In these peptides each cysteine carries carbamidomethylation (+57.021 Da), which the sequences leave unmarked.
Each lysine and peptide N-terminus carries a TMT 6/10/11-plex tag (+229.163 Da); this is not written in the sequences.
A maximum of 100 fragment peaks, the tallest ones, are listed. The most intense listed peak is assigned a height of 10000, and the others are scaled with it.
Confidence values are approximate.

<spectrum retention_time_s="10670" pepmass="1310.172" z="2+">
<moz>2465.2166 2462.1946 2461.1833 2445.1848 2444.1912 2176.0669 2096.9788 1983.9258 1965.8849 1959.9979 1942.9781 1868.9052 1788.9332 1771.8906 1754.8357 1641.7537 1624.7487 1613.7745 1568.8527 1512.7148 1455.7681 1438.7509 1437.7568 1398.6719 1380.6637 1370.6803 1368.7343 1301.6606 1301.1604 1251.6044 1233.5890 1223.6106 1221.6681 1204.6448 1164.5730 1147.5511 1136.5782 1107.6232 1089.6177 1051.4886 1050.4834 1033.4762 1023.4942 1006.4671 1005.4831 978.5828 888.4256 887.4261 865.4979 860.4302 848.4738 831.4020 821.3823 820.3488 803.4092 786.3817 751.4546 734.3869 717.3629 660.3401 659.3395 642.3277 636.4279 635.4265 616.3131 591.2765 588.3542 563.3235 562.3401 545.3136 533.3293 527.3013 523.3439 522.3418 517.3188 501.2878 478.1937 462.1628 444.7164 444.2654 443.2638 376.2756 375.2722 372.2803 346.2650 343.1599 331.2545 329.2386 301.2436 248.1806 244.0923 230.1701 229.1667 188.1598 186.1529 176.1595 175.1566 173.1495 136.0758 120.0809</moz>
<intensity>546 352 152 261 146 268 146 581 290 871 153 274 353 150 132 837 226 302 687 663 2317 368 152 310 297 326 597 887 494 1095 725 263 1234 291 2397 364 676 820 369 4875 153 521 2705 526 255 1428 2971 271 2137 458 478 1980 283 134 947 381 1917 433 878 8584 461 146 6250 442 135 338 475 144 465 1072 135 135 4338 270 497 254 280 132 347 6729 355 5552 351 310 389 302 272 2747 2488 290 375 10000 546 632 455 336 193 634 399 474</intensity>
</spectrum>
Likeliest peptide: VDTDGNGYISFNELNDLFK - very high, 99%
Modifications: only the fixed ones; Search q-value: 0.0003; Source protein: Plastin-2 (LCP1, P13796); Residues: 21-39; Order not shown by the fragments: none
Explained peaks:
| m/z | ion |
|---|---|
| 376.2756 | y1 |
| 523.3439 | y2 |
| 636.4279 | y3 |
| 751.4546 | y4 |
| 865.4979 | y5 |
| 978.5828 | y6 |
| 1107.6232 | y7 |
| 1221.6681 | y8 |
| 1368.7343 | y9 |
| 1455.7681 | y10 |
| 1568.8527 | y11 |
| 1788.9332 | y13 |
| 1959.9979 | y15 |
| 2176.0669 | y17 |
| 329.2386 | b1 |
| 444.2654 | b2 |
| 545.3136 | b3 |
| 660.3401 | b4 |
| 717.3629 | b5 |
| 831.4020 | b6 |
| 888.4256 | b7 |
| 1051.4886 | b8 |
| 1164.5730 | b9 |
| 1251.6044 | b10 |
| 1398.6719 | b11 |
| 1512.7148 | b12 |
| 1641.7537 | b13 |
| 1754.8357 | b14 |
| 1983.9258 | b16 |
| 2096.9788 | b17 |
| 848.4738 | y5-NH3 |
| 1089.6177 | y7-H2O |
| 1204.6448 | y8-NH3 |
| 1437.7568 | y10-H2O |
| 1438.7509 | y10-NH3 |
| 1942.9781 | y15-NH3 |
| 527.3013 | b3-H2O |
| 642.3277 | b4-H2O |
| 1033.4762 | b8-H2O |
| 1147.5511 | b9-NH3 |
| 1233.5890 | b10-H2O |
| 1380.6637 | b11-H2O |
| 1965.8849 | b16-H2O |
| 301.2436 | a1 |
| 517.3188 | a3 |
| 803.4092 | a6 |
| 860.4302 | a7 |
| 1023.4942 | a8 |
| 1136.5782 | a9 |
| 1223.6106 | a10 |
| 1370.6803 | a11 |
| 1301.1604 | precursor-H2O++ |
| 1301.6606 | precursor-NH3++ |
| 244.0923 | internal-NE |
| 343.1599 | internal-LND |
| 478.1937 | internal-SFNE |
| 120.0809 | imm(F) |
| 136.0758 | imm(Y) |
| 230.1701 | cleaved tag |

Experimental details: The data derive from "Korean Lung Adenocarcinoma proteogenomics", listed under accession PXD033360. The sample was prepared from Homo sapiens. Sample details: material: lung tissue; clinical group: never-smoker lung adenocarcinoma without EGFR or ALK alteration; extract: tryptic peptides, high-pH reversed-phase fraction, global proteome; fraction: 20. For digestion, trypsin was used. The fragmentation method was HCD, and the measurements were made on Q Exactive.